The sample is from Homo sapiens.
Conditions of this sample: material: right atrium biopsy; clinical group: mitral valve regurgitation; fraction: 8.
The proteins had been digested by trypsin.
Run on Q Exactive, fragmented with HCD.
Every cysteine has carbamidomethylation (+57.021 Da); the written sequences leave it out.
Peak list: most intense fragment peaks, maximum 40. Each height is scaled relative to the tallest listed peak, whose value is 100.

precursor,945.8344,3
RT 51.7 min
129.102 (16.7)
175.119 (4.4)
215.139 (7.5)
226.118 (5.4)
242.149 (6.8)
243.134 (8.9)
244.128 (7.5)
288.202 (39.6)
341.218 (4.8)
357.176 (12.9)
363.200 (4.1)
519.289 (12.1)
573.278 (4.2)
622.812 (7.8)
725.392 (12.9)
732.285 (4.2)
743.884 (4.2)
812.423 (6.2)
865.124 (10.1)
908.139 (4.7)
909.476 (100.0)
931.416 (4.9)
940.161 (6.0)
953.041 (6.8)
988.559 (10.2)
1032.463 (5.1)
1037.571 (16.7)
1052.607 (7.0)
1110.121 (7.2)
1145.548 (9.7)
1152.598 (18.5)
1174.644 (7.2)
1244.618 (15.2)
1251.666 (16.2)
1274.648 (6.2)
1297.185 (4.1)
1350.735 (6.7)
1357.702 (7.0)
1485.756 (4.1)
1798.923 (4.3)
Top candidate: IENMEDKATLVLQVVDKPSPPQDLR, 99%
Modifications: none; Precursor mass error: -1.2 ppm; Source protein: Myosin-binding protein C, cardiac-type (MYBPC3, Q14896); Position in protein: 1049-1073; Taxon: Homo sapiens; Precursor neutral mass: 2834.481 Da
Peak identities:
129.102 (16.7) "?"
175.119 (4.4) "y1"
215.139 (7.5) "a2"
226.118 (5.4) "internal PQ"
242.149 (6.8) "internal LQ"
243.134 (8.9) "b2"
244.128 (7.5) "internal DK"
288.202 (39.6) "y2"
341.218 (4.8) "internal VLQ"
357.176 (12.9) "b3"
363.200 (4.1) "y6++"
519.289 (12.1) "y9++"
573.278 (4.2) "b10++"
622.812 (7.8) "b11++"
725.392 (12.9) "y6"
732.285 (4.2) "b6"
743.884 (4.2) "?"
812.423 (6.2) "y7"
865.124 (10.1) "y23+++"
908.139 (4.7) "y24+++"
909.476 (100.0) "y8"
931.416 (4.9) "b8"
940.161 (6.0) "precursor-NH3+++"
953.041 (6.8) "y17++"
988.559 (10.2) "y18++"
1032.463 (5.1) "b9"
1037.571 (16.7) "y9"
1052.607 (7.0) "y19++"
1110.121 (7.2) "y20++"
1145.548 (9.7) "b10"
1152.598 (18.5) "y10"
1174.644 (7.2) "y21++"
1244.618 (15.2) "b11"
1251.666 (16.2) "y11"
1274.648 (6.2) "b23++"
1297.185 (4.1) "y23++"
1350.735 (6.7) "y12"
1357.702 (7.0) "b12"
1485.756 (4.1) "b13"
1798.923 (4.3) "b16"